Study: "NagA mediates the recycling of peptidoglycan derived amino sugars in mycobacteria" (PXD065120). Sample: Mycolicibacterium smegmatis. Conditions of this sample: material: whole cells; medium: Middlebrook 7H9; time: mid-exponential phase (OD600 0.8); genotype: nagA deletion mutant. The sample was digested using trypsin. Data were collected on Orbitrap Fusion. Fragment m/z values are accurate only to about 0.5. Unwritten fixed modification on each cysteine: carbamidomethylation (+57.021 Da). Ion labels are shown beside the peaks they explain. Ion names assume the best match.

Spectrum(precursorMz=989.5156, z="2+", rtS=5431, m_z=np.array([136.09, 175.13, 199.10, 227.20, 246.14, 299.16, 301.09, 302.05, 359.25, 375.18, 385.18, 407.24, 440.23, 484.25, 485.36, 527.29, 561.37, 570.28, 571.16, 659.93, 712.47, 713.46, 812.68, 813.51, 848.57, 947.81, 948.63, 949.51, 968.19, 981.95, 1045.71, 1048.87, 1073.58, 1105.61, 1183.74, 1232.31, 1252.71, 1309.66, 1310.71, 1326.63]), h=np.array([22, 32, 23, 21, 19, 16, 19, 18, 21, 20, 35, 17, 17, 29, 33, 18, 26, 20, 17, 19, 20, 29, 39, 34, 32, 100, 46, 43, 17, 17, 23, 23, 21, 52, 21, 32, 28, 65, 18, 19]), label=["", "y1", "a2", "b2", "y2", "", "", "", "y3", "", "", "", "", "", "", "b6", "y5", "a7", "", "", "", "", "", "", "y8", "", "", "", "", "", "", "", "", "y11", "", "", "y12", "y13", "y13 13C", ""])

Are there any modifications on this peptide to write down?
None.

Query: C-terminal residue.
Residue: arginine (R).

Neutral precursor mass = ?
First m/z − 1.00728, then × 2: 1977.017 Da.

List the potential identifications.
LLGGADAAGFGVTSTVSDLAR - secure